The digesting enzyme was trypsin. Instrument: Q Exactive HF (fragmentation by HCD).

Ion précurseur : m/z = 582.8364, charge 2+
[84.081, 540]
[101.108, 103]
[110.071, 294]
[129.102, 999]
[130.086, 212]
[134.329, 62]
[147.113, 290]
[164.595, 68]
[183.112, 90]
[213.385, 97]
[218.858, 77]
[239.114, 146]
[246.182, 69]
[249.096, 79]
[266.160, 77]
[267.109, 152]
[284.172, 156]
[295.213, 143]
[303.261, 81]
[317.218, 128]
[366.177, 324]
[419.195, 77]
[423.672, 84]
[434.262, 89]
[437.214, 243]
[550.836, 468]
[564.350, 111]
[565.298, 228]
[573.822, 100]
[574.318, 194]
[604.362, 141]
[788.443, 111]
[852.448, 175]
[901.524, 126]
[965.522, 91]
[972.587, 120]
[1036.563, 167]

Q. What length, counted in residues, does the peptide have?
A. Length: 11 residues.

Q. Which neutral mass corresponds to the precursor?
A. It comes to 1163.658 Da, via (m/z − 1.00728) × 2.

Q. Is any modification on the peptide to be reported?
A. Yes, the peptide has oxidation on M5.

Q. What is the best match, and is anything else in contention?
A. {"KAITM(ox)GISTVK": "99%"}

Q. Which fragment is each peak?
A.
147.11 y1
246.18 y2
434.26 y4
604.36 y6
852.45 y8
965.52 y9
1036.56 y10
129.10 y1-H2O
130.09 y1-NH3
183.11 b2-NH3
295.21 b3-H2O
101.11 a1
550.84 prec-CH4SO^2
573.82 prec-H2O^2
574.32 prec-NH3^2
419.20 int ITM(ox)G
84.08 imm K-NH3

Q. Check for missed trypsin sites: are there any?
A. No cut occurred after K1, so the count is 1.

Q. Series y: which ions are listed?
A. y1, y2, y4, y6, y8, y9 and y10.

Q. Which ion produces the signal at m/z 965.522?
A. Ion y9 is the peak at m/z 965.522: the last 9 residues (ITMGISTVK), charge 1+.

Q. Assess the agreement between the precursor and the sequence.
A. The calculated m/z comes out at 582.8365, for an error of -0.1 ppm.